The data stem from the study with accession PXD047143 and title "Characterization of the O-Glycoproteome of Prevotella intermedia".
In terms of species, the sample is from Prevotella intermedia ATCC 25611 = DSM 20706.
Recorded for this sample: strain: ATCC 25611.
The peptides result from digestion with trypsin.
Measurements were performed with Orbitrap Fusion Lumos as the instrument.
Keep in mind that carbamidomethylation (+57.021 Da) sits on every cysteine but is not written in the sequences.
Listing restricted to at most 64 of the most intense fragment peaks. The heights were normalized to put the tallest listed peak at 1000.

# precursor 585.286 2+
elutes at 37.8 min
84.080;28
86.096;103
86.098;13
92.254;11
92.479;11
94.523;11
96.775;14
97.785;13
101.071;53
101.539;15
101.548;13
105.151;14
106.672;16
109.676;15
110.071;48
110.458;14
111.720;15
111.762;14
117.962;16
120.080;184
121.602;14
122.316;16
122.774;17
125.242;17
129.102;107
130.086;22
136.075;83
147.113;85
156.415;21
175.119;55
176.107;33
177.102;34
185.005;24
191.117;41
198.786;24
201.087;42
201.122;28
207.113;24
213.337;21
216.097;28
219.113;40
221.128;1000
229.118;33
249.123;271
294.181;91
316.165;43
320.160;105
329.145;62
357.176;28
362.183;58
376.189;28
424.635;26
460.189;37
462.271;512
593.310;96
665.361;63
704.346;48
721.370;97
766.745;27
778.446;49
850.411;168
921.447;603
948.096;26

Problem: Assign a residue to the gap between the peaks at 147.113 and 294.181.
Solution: It works out to 147.068, which fits phenylalanine (F) (residue mass 147.068).

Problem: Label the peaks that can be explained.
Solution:
  147.113 y1 +K
  294.181 y2 +F
  462.271 y4 +PA
  593.310 y5 +M
  721.370 y6 +Q
  850.411 y7 +E
  921.447 y8 +A
  249.123 b2 +TF
  320.160 b3 +A
  129.102 y1-H2O
  130.086 y1-NH3
  704.346 y6-NH3
  221.128 a2
  191.117 internal-FA-CO
  201.087 internal-AE
  219.113 internal-FA
  316.165 internal-PAF
  329.145 internal-AEQ
  460.189 internal-AEQM
  84.080 immonium K-NH3
  101.071 immonium Q
  120.080 immonium F

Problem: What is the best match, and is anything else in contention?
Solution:
- TFAEQMPAFK - near certain, 99%

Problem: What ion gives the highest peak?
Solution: The signal at m/z 221.128 corresponds to a2, namely the first 2 residues (TF), charge 1+, minus CO.

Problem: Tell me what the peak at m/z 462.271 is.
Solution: At m/z 462.271: y4, corresponding to the last 4 residues (PAFK), charge 1+.

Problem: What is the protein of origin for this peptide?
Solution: Energy transducer TonB (CTM59_03910, A0A2M8TMU7), residues 198 to 207; number of other genes with the same peptide: 5.

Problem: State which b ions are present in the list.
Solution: b2 and b3.